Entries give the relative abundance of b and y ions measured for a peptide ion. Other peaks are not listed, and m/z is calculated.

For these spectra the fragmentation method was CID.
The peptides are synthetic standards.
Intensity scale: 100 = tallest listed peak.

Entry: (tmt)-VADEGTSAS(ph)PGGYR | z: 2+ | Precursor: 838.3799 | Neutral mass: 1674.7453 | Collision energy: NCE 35
picco 329.2386 int. 2 (b1)
picco 338.1823 int. 14 (y2)
picco 395.2037 int. 5 (y3)
picco 400.2757 int. 3 (b2)
picco 452.2252 int. 1 (y4)
picco 488.2002 int. 3 (y9^2)
picco 515.3027 int. 41 (b3)
picco 516.7109 int. 9 (y10^2)
picco 549.2780 int. 100 (y5)
picco 644.3453 int. 9 (b4)
picco 674.2643 int. 17 (y13^2)
picco 701.3668 int. 5 (b5)
picco 716.2763 int. 6 (y6)
picco 787.3134 int. 3 (y7)
picco 802.4144 int. 11 (b6)
picco 874.3455 int. 4 (y8)
picco 889.4465 int. 7 (b7)
picco 960.4836 int. 5 (b8)
picco 975.3931 int. 3 (y9)
picco 1032.4147 int. 4 (y10)
picco 1127.4819 int. 1 (b9)
picco 1161.4572 int. 7 (y11)
picco 1276.4841 int. 2 (y12)
picco 1281.5562 int. 4 (b11)
picco 1338.5776 int. 14 (b12)
picco 1347.5212 int. 2 (y13)
picco 1501.6410 int. 6 (b13)

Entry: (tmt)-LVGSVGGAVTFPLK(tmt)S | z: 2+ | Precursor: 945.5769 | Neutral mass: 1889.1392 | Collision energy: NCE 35
picco 343.2543 int. 31 (b1)
picco 442.3227 int. 28 (b2)
picco 463.3078 int. 8 (y2)
picco 499.3441 int. 8 (b3)
picco 510.8182 int. 7 (y7^2)
picco 546.3367 int. 3 (y8^2)
picco 586.3762 int. 35 (b4)
picco 652.8924 int. 3 (y11^2)
picco 673.4446 int. 57 (y4)
picco 685.4446 int. 29 (b5)
picco 696.4084 int. 3 (y12^2)
picco 724.9192 int. 53 (y13^2)
picco 742.4661 int. 23 (b6)
picco 774.4534 int. 13 (y14^2)
picco 799.4875 int. 22 (b7)
picco 820.5130 int. 26 (y5)
picco 870.5247 int. 48 (b8)
picco 893.0555 int. 100 (b14^2)
picco 921.5607 int. 45 (y6)
picco 969.5930 int. 19 (b9)
picco 1020.6291 int. 15 (y7)
picco 1070.6407 int. 16 (b10)
picco 1091.6663 int. 8 (y8)
picco 1148.6876 int. 18 (y9)
picco 1205.7091 int. 39 (y10)
picco 1217.7091 int. 12 (b11)
picco 1304.7776 int. 3 (y11)
picco 1391.8096 int. 6 (y12)
picco 1427.8459 int. 2 (b13)
picco 1448.8311 int. 24 (y13)
picco 1547.8994 int. 10 (y14)

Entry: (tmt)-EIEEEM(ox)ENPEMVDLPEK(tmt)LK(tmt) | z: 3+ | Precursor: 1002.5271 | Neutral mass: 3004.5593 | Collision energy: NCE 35
picco 359.2128 int. 7 (b1)
picco 376.2757 int. 10 (y1)
picco 423.8125 int. 8 (y3^2)
picco 472.2969 int. 9 (b2)
picco 488.3338 int. 2 (y4^2)
picco 489.3598 int. 7 (y2)
picco 536.8602 int. 37 (y5^2)
picco 593.4022 int. 89 (y6^2)
picco 601.3395 int. 15 (b3)
picco 650.9156 int. 13 (y7^2)
picco 700.4499 int. 8 (y8^2)
picco 730.3821 int. 19 (b4)
picco 765.9701 int. 18 (y9^2)
picco 830.4914 int. 3 (y10^2)
picco 846.6177 int. 6 (y3)
picco 859.4246 int. 26 (b5)
picco 879.0178 int. 46 (y11^2)
picco 936.0392 int. 15 (y12^2)
picco 975.6603 int. 31 (y4)
picco 1006.4600 int. 4 (b6)
picco 1072.7130 int. 100 (y5)
picco 1074.0782 int. 45 (y14^2)
picco 1135.5027 int. 13 (b7)
picco 1138.5996 int. 5 (y15^2)
picco 1185.7971 int. 41 (y6)
picco 1203.1208 int. 6 (y16^2)
picco 1249.5455 int. 43 (b8)
picco 1259.1107 int. 5 (b17^2)
picco 1267.6421 int. 6 (y17^2)
picco 1300.8241 int. 25 (y7)
picco 1315.6527 int. 10 (b18^2)
picco 1324.1842 int. 6 (y18^2)
picco 1346.5984 int. 1 (b9)
picco 1399.8925 int. 11 (y8)
picco 1475.6409 int. 4 (b10)
picco 1530.9330 int. 6 (y9)
picco 1606.6814 int. 2 (b11)
picco 1659.9756 int. 1 (y10)
picco 1705.7499 int. 3 (b12)
picco 1757.0283 int. 17 (y11)
picco 1820.7767 int. 15 (b13)
picco 1871.0713 int. 3 (y12)
picco 1933.8608 int. 3 (b14)

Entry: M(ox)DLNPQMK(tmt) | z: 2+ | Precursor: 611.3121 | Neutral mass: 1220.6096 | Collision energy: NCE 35
picco 263.0696 int. 10 (b2)
picco 366.7174 int. 8 (y4^2)
picco 376.2757 int. 40 (y1)
picco 423.7389 int. 1 (y5^2)
picco 480.2809 int. 3 (y6^2)
picco 490.1966 int. 46 (b4)
picco 507.3162 int. 10 (y2)
picco 537.7944 int. 3 (y7^2)
picco 587.2494 int. 5 (b5)
picco 635.3748 int. 5 (y3)
picco 715.3079 int. 5 (b6)
picco 732.4276 int. 100 (y4)
picco 846.4705 int. 35 (y5)
picco 959.5546 int. 3 (y6)

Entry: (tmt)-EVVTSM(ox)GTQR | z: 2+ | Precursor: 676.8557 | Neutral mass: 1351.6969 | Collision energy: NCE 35
picco 359.2128 int. 100 (b1)
picco 458.2812 int. 100 (b2)
picco 557.3496 int. 100 (b3)
picco 658.3973 int. 75 (b4)
picco 745.4293 int. 25 (b5)
picco 796.3618 int. 50 (y7)
picco 895.4302 int. 50 (y8)
picco 994.4986 int. 50 (y9)

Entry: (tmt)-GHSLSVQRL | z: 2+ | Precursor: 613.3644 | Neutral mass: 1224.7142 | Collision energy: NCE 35
picco 287.1917 int. 11 (b1)
picco 356.2030 int. 11 (b5^2)
picco 424.2506 int. 16 (b2)
picco 469.7665 int. 11 (b7^2)
picco 470.2722 int. 11 (y8^2)
picco 511.2826 int. 21 (b3)
picco 515.3300 int. 5 (y4)
picco 547.8170 int. 100 (b8^2)
picco 602.3621 int. 16 (y5)
picco 624.3667 int. 21 (b4)
picco 711.3987 int. 21 (b5)
picco 715.4461 int. 11 (y6)
picco 802.4781 int. 26 (y7)
picco 810.4671 int. 21 (b6)
picco 938.5257 int. 16 (b7)
picco 939.5370 int. 21 (y8)

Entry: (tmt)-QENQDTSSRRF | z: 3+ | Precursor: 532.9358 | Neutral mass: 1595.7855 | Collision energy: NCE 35
picco 283.1639 int. 1 (y4^2)
picco 322.1874 int. 3 (y2)
picco 326.6799 int. 2 (y5^2)
picco 358.2288 int. 9 (b1)
picco 377.2037 int. 100 (y6^2)
picco 434.7172 int. 4 (y7^2)
picco 478.2885 int. 18 (y3)
picco 487.2714 int. 14 (b2)
picco 498.7465 int. 2 (y8^2)
picco 555.7679 int. 9 (y9^2)
picco 601.3143 int. 7 (b3)
picco 620.2892 int. 4 (y10^2)
picco 638.3100 int. 5 (b9^2)
picco 729.3729 int. 3 (b4)
picco 753.4002 int. 1 (y6)
picco 844.3998 int. 49 (b5)

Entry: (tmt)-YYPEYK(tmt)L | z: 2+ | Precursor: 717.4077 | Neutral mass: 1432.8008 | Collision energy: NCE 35
picco 393.2336 int. 46 (b1)
picco 439.7629 int. 3 (y5^2)
picco 489.3598 int. 11 (y2)
picco 521.2946 int. 4 (y6^2)
picco 556.2969 int. 54 (b2)
picco 651.8604 int. 27 (b6^2)
picco 652.4232 int. 37 (y3)
picco 653.3496 int. 9 (b3)
picco 781.4657 int. 5 (y4)
picco 782.3922 int. 19 (b4)
picco 878.5185 int. 100 (y5)
picco 945.4556 int. 5 (b5)
picco 1041.5818 int. 46 (y6)

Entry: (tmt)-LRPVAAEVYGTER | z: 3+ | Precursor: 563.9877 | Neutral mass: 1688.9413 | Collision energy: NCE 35
picco 175.1190 int. 21 (y1)
picco 231.6190 int. 2 (y4^2)
picco 250.1813 int. 15 (b2^2)
picco 304.1616 int. 8 (y2)
picco 313.1506 int. 2 (y5^2)
picco 343.2543 int. 6 (b1)
picco 348.2419 int. 7 (b4^2)
picco 362.6848 int. 2 (y6^2)
picco 383.7605 int. 11 (b5^2)
picco 405.2092 int. 16 (y3)
picco 419.2790 int. 17 (b6^2)
picco 427.2061 int. 3 (y7^2)
picco 462.2307 int. 47 (y4)
picco 483.8003 int. 96 (b7^2)
picco 498.2433 int. 4 (y9^2)
picco 499.3554 int. 11 (b2)
picco 533.3345 int. 93 (b8^2)
picco 547.7775 int. 5 (y10^2)
picco 596.4081 int. 5 (b3)
picco 614.8662 int. 45 (b9^2)
picco 625.2940 int. 78 (y5)
picco 643.3770 int. 49 (b10^2)
picco 674.3544 int. 4 (y12^2)
picco 693.9008 int. 45 (b11^2)
picco 695.4766 int. 8 (b4)
picco 724.3624 int. 57 (y6)
picco 758.4221 int. 100 (b12^2)
picco 766.5137 int. 76 (b5)
picco 837.5508 int. 6 (b6)
picco 853.4050 int. 22 (y7)
picco 924.4421 int. 22 (y8)
picco 966.5934 int. 19 (b7)
picco 995.4792 int. 14 (y9)
picco 1065.6617 int. 15 (b8)
picco 1191.6005 int. 12 (y11)
picco 1228.7251 int. 3 (b9)
picco 1285.7466 int. 2 (b10)

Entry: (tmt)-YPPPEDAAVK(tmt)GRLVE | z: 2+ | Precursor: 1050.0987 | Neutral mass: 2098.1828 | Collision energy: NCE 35
picco 393.2336 int. 12 (b1)
picco 490.2863 int. 1 (b2)
picco 573.3355 int. 1 (y5)
picco 586.3716 int. 5 (y9^2)
picco 643.8851 int. 1 (y10^2)
picco 708.4064 int. 6 (y11^2)
picco 756.9328 int. 10 (y12^2)
picco 805.4592 int. 14 (y13^2)
picco 813.4344 int. 1 (b5)
picco 853.9855 int. 100 (y14^2)
picco 870.4958 int. 1 (b12^2)
picco 927.0379 int. 3 (b13^2)
picco 928.4614 int. 9 (b6)
picco 930.5934 int. 2 (y6)
picco 976.5721 int. 6 (b14^2)
picco 1029.6617 int. 1 (y7)
picco 1100.6989 int. 1 (y8)
picco 1171.7361 int. 17 (y9)
picco 1286.7629 int. 3 (y10)
picco 1512.8583 int. 3 (y12)
picco 1609.9111 int. 3 (y13)
picco 1706.9639 int. 20 (y14)

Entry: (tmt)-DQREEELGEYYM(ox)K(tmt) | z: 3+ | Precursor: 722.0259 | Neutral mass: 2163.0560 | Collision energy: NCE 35
picco 345.1971 int. 36 (b1)
picco 376.2757 int. 14 (y1)
picco 444.2246 int. 21 (b5^2)
picco 508.7459 int. 14 (b6^2)
picco 523.3112 int. 14 (y2)
picco 593.7987 int. 21 (b8^2)
picco 658.3200 int. 43 (b9^2)
picco 686.3745 int. 100 (y3)
picco 703.8392 int. 14 (y9^2)
picco 739.8517 int. 29 (b10^2)
picco 821.3834 int. 21 (b11^2)
picco 849.4378 int. 14 (y4)
picco 910.4403 int. 36 (y12^2)

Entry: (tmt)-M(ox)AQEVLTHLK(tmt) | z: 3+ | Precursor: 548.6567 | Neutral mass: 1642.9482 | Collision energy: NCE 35
picco 313.7130 int. 50 (y3^2)
picco 364.2368 int. 29 (y4^2)
picco 376.2757 int. 100 (y1)
picco 377.2056 int. 14 (b1)
picco 420.7789 int. 14 (y5^2)
picco 470.3131 int. 36 (y6^2)
picco 489.3598 int. 100 (y2)
picco 578.3051 int. 57 (b8^2)
picco 626.4187 int. 50 (y3)
picco 634.8472 int. 57 (b9^2)
picco 705.3439 int. 43 (b4)
picco 727.4664 int. 36 (y4)
picco 804.4123 int. 36 (b5)
picco 840.5505 int. 7 (y5)
picco 917.4964 int. 21 (b6)
picco 1018.5441 int. 21 (b7)